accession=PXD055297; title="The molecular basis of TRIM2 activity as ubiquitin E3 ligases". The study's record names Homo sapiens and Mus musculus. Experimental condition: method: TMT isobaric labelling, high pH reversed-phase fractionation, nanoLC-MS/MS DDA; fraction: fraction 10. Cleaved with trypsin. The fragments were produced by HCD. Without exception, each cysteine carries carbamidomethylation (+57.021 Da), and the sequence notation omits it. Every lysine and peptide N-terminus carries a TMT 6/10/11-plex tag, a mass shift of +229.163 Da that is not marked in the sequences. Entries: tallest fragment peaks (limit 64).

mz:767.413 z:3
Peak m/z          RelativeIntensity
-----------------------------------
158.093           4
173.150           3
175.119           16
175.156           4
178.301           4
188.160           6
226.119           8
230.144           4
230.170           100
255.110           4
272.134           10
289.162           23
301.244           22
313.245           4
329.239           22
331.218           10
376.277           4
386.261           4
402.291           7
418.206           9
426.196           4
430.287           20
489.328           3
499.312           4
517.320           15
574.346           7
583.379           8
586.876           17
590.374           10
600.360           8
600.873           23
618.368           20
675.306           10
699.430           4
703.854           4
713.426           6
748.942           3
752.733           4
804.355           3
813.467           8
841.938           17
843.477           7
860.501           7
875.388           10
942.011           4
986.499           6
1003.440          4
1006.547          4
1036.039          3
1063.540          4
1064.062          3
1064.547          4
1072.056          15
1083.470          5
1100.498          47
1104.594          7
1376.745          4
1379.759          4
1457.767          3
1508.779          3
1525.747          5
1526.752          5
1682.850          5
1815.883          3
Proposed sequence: VTSTPQKPQAEQEENR
Match confidence: very high, 99%
Modified residues: only the fixed ones; Calculated monoisotopic mass: 2299.2174 Da; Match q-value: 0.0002; Source protein: Anaphase-promoting complex subunit 1 (Anapc1, P53995); Protein positions: 899-914; Protein's organism: Mus musculus; Precursor neutral mass: 2299.217 Da; Order not shown by the fragments: P5-Q6, Q12-E13
Assignments: 175.119 (y1) | 289.162 (y2) | 418.206 (y3) | 675.306 (y5) | 804.355 (y6) | 875.388 (y7) | 1003.440 (y8) | 1100.498 (y9) | 1457.767 (y10) | 1682.850 (y12) | 841.938 (y12++) | 986.499 (y15++) | 329.239 (b1) | 430.287 (b2) | 517.320 (b3) | 618.368 (b4) | 843.477 (b6) | 600.873 (b7++) | 713.426 (b9++) | 748.942 (b10++) | 813.467 (b11++) | 942.011 (b13++) | 1006.547 (b14++) | 158.093 (y1-NH3) | 272.134 (y2-NH3) | 1083.470 (y9-NH3) | 499.312 (b3-H2O) | 600.360 (b4-H2O) | 301.244 (a1) | 402.291 (a2) | 489.328 (a3) | 590.374 (a4) | 226.119 (internal-PQ) | 426.196 (internal-PQAE) | 583.379 (internal-PQK) | 230.170 (cleaved tag)